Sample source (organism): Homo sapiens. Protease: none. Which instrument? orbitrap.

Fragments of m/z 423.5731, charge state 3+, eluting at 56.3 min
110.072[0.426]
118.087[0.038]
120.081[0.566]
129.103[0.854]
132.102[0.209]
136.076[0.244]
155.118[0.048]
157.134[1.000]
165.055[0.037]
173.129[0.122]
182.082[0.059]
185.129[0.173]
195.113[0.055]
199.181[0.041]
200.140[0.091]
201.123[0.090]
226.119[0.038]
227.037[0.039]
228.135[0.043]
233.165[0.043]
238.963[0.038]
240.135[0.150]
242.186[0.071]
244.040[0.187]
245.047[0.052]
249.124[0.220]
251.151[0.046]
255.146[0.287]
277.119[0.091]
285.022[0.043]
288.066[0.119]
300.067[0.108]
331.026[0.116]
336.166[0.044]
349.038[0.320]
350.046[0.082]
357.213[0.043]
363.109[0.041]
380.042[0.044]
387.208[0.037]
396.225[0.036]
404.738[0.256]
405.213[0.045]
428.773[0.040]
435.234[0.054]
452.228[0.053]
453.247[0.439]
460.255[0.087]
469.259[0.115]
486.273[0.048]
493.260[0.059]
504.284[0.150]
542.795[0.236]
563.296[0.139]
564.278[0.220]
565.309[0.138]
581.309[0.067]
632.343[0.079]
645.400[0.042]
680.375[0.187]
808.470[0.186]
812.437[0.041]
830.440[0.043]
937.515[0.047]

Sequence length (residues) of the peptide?
Number of residues: 11.

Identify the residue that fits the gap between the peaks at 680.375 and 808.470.
With a residue mass of 128.095, lysine (K) matches the gap of 128.095.

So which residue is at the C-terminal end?
V (valine).

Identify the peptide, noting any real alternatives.
ALFEKVQPTHV
Conf.: 99%
Alternative assignments: none

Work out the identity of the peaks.
immonium H (110.072) | y1 (118.087) | immonium F (120.081) | a2 (157.134) | b2 (185.129) | int. VQ-CO (200.140) | int. QP (226.119) | int. VQ (228.135) | int. FE-CO (249.124) | y2 (255.146) | int. FE (277.119) | int. PTH (336.166) | int. EKV (357.213) | y7-NH3++ (396.225) | y7++ (404.738) | int. FEK (405.213) | y4-H2O (435.234) | y4 (453.247) | y8-H2O++ (460.255) | y8++ (469.259) | int. FEKV (504.284) | y9++ (542.795) | y5-H2O (563.296) | y5-NH3 (564.278) | y5 (581.309) | y6 (680.375) | y7 (808.470) | y8 (937.515)

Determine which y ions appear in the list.
y1, y2, y4, y5, y6, y7, y8 and y9.

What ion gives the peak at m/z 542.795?
The identity of the m/z 542.795 peak is y9++: the last 9 residues (FEKVQPTHV), charge 2+.